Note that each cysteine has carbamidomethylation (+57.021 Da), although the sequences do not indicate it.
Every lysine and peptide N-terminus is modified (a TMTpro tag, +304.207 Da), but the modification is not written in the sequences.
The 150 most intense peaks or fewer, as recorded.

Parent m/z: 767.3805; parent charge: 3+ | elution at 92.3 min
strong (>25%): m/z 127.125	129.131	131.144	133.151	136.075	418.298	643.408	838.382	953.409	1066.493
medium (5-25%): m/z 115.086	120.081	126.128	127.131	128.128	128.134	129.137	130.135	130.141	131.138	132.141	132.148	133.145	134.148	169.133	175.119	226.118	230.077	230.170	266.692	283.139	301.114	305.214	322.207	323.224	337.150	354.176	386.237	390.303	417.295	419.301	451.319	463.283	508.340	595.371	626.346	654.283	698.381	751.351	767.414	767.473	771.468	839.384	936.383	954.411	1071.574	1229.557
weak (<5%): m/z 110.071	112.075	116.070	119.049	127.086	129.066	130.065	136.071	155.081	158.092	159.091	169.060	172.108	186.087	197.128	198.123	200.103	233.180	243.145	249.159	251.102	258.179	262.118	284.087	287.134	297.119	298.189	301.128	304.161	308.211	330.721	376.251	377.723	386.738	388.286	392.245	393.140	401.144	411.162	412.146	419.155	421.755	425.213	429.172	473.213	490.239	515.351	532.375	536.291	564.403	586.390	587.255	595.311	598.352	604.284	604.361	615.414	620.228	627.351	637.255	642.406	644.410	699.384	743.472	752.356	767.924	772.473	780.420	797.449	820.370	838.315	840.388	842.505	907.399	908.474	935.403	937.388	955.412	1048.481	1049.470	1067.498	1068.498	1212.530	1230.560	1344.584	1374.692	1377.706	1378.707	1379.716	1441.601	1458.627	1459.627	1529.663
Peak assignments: 418.298 = b1, 953.409 = y7, 838.382 = y6, 136.075 = immonium Y, 643.408 = b3, 133.151 = reporter ion, 129.131 = reporter ion, 1066.493 = y8, 127.125 = reporter ion, 131.144 = reporter ion, 128.128 = reporter ion, 132.148 = reporter ion, 130.141 = reporter ion, 128.134 = reporter ion, 129.137 = reporter ion, 134.148 = reporter ion, 130.135 = reporter ion, 126.128 = reporter ion, 127.131 = reporter ion, 133.145 = reporter ion, 131.138 = reporter ion, 132.141 = reporter ion, 226.118 = PQ internal, 175.119 = y1, 390.303 = a1, 305.214 = tag ion, 954.411 = y7+i, 120.081 = immonium F, 771.468 = b4, 354.176 = PQQ internal, 1229.557 = y9, 419.301 = b1+i, 1071.574 = b7, 654.283 = PQQAND internal, 936.383 = y7-17, 751.351 = y5, 839.384 = y6+i, 301.114 = AND internal, 230.077 = ND internal, 644.410 = b3+i, 1067.498 = y8+i, 604.284 = y4, 1344.584 = y10, 172.108 = QA-28 internal, 615.414 = a3, 304.161 = y2, 490.239 = y3, 393.140 = NDY internal, 1458.627 = y11, 159.091 = immonium W, 186.087 = AN internal, 842.505 = b5, 1230.560 = y9+i, 200.103 = QA internal, 1048.481 = y8-18, 158.092 = y1-17, 515.351 = b2, 262.118 = FN internal, 743.472 = a4, 935.403 = y7-18, 752.356 = y5+i, 1529.663 = y12, 955.412 = y7+2i, 1459.627 = y11+i, 473.213 = y3-17, 429.172 = QAND internal, 1441.601 = y11-17, 198.123 = PQ-28 internal, 937.388 = y7-17+i, 587.255 = y4-17, 1212.530 = y9-17, 820.370 = y6-18, 301.128 = NW internal, 1068.498 = y8+2i, 772.473 = b4+i, 840.388 = y6+2i, 1049.470 = y8-17, 287.134 = y2-17, 425.213 = PQQA internal
Plausible peptides:
#1 LPQQANDYLN[Deamidated]SFNWER	99%
Formula: C97[13C]7H151N25[15N]2O32
Theoretical neutral mass: 2299.1194 Da
Bond coverage: 15 of 15
From protein: Apolipoprotein B-100 (APOB, P04114)
Residues: 2118-2133
Organism: Homo sapiens
Order taken from the database: none

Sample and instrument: Sample from Homo sapiens. Enzyme used for proteolysis: trypsin. For these measurements the instrument was Orbitrap Exploris 480 and fragmentation was done by HCD.